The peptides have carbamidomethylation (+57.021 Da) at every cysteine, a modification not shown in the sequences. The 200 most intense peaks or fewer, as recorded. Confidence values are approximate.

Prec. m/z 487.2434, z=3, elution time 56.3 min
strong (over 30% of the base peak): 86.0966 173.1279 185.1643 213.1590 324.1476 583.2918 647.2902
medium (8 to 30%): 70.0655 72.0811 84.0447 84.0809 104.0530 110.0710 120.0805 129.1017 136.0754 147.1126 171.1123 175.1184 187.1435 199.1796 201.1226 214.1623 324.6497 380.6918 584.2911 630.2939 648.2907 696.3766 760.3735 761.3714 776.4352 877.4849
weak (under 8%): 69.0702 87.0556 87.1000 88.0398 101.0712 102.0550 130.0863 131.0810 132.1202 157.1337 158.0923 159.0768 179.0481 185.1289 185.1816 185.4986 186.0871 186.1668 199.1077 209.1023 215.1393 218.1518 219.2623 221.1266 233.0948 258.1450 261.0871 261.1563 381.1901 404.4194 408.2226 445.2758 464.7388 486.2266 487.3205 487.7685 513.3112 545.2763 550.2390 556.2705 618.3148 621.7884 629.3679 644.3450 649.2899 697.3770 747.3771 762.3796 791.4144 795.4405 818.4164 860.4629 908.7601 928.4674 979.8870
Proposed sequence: SIMEAHFVHFNK
P(correct): 99%
Not ruled out: none found
Chemical formula: C67H98N18O17S; Calculated mass: 1458.7078 Da; Bond coverage: 8 of 11; Neutral mass: 1458.708 Da
Annotated peaks:
147.1126,y1
261.1563,y2
131.0810,y2²⁺
408.2226,y3
545.2763,y4
644.3450,y5
791.4144,y6
928.4674,y7
464.7388,y7²⁺
630.2939,y10²⁺
201.1226,b2
129.1017,y1-H2O
130.0863,y1-NH3
556.2705,y9-NH3²⁺
621.7884,y10-NH3²⁺
173.1279,a2
72.0811,V immonium
84.0447,E-H2O immonium
84.0809,K-NH3 immonium
86.0966,L/I immonium
87.0556,N immonium
102.0550,E immonium
104.0530,M immonium
110.0710,H immonium
120.0805,F immonium
87.1000,L/I immonium iso1

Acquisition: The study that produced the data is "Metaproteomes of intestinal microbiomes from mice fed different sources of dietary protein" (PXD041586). The digestion used trypsin. Run on Q Exactive HF, fragmented with HCD.